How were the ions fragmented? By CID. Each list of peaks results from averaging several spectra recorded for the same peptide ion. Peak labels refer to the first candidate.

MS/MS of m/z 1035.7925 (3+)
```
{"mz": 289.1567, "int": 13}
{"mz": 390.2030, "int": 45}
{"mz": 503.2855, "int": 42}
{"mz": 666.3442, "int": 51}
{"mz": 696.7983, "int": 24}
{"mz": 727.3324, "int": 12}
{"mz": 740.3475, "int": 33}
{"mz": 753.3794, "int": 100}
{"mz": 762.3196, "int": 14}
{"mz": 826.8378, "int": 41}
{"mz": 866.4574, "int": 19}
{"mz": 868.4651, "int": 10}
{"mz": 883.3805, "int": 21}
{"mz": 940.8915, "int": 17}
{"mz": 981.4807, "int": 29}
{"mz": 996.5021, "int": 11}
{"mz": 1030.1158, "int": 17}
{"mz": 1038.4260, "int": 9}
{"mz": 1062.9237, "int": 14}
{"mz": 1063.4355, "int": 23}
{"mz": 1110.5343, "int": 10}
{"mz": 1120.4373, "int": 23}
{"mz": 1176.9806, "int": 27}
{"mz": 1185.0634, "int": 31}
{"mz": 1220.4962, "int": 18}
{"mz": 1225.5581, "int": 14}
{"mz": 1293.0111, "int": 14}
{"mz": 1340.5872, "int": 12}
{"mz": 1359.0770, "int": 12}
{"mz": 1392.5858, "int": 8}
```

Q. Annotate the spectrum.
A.
ion	m/z
y2	289.1567
y3	390.2030
y4	503.2855
y5	666.3442
y6	753.3794
y7	866.4574
y8	981.4807
y9	1110.5343
y10	1225.5581
y11	1340.5872
y12(2+)	727.3324
b12	1392.5858
b12(2+)	696.7983
b13(2+)	762.3196
b14(2+)	826.8378
b15(2+)	883.3805
b16(2+)	940.8915
b18(2+)	1062.9237
b19(2+)	1120.4373
b20(2+)	1176.9806
b21(2+)	1220.4962
b22-18(2+)	1293.0111
prec-17(3+)	1030.1158
b18(2+) isotope	1063.4355

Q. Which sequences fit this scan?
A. DFDTAIQHYTEAMELDDEDISYITNR, high, 99%

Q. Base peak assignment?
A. The ion y6 gives the peak at m/z 753.3794; it corresponds to the last 6 residues (SYITNR), charge 1+.